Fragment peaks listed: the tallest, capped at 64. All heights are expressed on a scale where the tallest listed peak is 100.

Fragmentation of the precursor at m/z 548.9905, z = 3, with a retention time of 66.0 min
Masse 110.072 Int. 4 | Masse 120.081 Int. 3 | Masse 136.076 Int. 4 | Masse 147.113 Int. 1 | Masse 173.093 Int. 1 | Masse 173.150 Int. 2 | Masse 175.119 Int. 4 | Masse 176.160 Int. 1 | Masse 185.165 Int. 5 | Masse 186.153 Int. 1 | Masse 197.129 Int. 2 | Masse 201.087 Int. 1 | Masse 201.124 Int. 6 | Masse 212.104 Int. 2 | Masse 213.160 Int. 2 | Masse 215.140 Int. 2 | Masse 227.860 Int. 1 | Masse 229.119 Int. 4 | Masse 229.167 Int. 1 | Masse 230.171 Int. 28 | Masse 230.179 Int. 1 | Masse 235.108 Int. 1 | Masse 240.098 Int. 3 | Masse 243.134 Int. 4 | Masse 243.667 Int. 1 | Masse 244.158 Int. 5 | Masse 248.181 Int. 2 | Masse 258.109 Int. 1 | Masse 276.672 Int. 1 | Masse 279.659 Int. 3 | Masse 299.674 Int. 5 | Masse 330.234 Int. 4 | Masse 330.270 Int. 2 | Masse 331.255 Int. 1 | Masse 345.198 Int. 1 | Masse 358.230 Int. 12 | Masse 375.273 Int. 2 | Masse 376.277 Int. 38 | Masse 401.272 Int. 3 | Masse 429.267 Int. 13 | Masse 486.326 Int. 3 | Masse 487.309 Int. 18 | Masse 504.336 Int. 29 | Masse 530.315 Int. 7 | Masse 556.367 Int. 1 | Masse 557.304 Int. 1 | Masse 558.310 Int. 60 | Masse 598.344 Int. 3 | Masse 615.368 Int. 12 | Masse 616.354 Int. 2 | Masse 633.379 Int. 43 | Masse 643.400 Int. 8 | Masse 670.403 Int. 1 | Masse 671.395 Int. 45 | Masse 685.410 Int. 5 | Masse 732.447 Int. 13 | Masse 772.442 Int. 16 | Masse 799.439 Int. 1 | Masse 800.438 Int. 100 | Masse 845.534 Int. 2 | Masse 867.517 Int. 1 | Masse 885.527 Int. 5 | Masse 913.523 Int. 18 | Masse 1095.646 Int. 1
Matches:
* (tmt)-QAELELVEQK(tmt) (very strong)
Modified residues: a TMT 6/10/11-plex tag on the N-terminus and a TMT 6/10/11-plex tag on K10; Formula: C67[13C]8H127N15[15N]2O23; Calculated mass: 1643.9500 Da; Precursor mass error: -0.2 ppm; Intensity explained: 89%; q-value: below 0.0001; Protein match: Presequence protease, mitochondrial (CG3107, Q9V9E3); Neutral mass: 1643.950 Da; Order not fixed by the main ion series: none
Annotation:
ion	m/z
int. AE-CO	173.09
int. LV-CO	185.17
int. AE	201.09
int. VE-CO	201.12
int. LV	213.16
int. EL-CO	215.14
int. VE	229.12
tag ion	230.17
int. EQ-H2O	240.10
int. EL	243.13
y2-NH3²⁺	244.16
int. EQ	258.11
a1	330.23
b1	358.23
y1	376.28
a2	401.27
b2	429.27
y2-H2O	486.33
y2-NH3	487.31
y2	504.34
a3	530.32
b3	558.31
y3-H2O	615.37
y3-NH3	616.35
y3	633.38
a4	643.40
b4	671.40
y4	732.45
a5	772.44
b5	800.44
y5	845.53
a6	885.53
b6	913.52

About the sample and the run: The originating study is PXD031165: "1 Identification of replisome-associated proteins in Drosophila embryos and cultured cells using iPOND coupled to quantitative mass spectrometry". The origin of the sample is Drosophila melanogaster. Sample details: extract: iPOND streptavidin pull-down of EdU-labelled nascent chromatin; multiplexed conditions: EdU pulse and thymidine chase replicates. Enzyme: trypsin. For these spectra the fragmentation method was HCD.